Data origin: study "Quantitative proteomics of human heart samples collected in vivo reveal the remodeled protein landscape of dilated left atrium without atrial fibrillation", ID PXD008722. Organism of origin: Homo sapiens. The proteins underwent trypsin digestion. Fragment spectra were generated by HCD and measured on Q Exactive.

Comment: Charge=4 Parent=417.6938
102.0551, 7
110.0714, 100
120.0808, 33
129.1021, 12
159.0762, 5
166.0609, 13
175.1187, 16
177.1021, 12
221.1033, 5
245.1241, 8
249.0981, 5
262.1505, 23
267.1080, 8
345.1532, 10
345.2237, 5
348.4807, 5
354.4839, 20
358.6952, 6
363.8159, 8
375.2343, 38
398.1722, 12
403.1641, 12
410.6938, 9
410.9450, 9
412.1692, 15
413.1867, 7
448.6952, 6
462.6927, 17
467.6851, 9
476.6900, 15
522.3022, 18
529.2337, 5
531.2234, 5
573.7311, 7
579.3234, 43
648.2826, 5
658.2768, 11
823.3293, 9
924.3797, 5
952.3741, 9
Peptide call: (fo)-HEERQDEHGFISR (toss-up, 60%) or none of these (toss-up, 40%)
Measured neutral mass: 1666.746 Da
Marked peaks:
102.0551, 7 "imm E"
110.0714, 100 "imm H"
120.0808, 33 "imm F"
129.1021, 12 "?"
159.0762, 5 "?"
166.0609, 13 "b1"
175.1187, 16 "y1"
177.1021, 12 "?"
221.1033, 5 "?"
245.1241, 8 "y2-NH3"
249.0981, 5 "?"
262.1505, 23 "y2"
267.1080, 8 "a2"
345.1532, 10 "?"
345.2237, 5 "?"
348.4807, 5 "?"
354.4839, 20 "?"
358.6952, 6 "y6 2+"
363.8159, 8 "b8 3+"
375.2343, 38 "y3"
398.1722, 12 "?"
403.1641, 12 "b6-H2O 2+"
410.6938, 9 "?"
410.9450, 9 "?"
412.1692, 15 "b6 2+"
413.1867, 7 "parent-H2O 4+"
448.6952, 6 "?"
462.6927, 17 "?"
467.6851, 9 "b7-H2O 2+"
476.6900, 15 "b7 2+"
522.3022, 18 "y4"
529.2337, 5 "int ERQD"
531.2234, 5 "?"
573.7311, 7 "b9 2+"
579.3234, 43 "y5"
648.2826, 5 "?"
658.2768, 11 "?"
823.3293, 9 "b6"
924.3797, 5 "a7"
952.3741, 9 "b7"